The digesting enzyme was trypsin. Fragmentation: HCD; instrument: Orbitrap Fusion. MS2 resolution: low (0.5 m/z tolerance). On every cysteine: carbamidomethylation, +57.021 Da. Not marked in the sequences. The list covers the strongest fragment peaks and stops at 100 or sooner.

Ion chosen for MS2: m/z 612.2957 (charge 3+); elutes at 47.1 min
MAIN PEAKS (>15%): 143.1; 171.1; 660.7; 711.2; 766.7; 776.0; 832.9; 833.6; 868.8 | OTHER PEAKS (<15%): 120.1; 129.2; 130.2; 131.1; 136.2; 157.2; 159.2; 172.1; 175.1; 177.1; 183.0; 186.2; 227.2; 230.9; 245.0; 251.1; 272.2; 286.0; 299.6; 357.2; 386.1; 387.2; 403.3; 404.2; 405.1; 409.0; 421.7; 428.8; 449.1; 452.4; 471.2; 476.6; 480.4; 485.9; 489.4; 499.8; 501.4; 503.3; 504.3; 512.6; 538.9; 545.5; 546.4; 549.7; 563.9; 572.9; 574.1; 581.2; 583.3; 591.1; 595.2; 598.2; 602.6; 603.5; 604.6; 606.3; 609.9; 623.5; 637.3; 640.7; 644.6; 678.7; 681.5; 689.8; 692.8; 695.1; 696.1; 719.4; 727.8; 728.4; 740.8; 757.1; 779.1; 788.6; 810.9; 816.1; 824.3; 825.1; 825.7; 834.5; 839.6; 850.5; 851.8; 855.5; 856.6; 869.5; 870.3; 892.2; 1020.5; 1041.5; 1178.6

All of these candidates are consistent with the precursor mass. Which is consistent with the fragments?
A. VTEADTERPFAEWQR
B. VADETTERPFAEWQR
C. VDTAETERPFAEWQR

Option B. Matched b and y ions stand at 11 for A, 15 for B and 13 for C.

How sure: 99%
Ion assignments: y14++ 868.8; y13++ 832.9; y11++ 711.2; y10++ 660.7; a2 143.1; b2 171.1; b13++ or y12-H2O++ 766.7; b7-H2O 728.4; y1 175.1; b10++ 574.1; b3 286.0; y8++ 545.5; y3-H2O 471.2; y3 489.4; immonium F 120.1; immonium W 159.2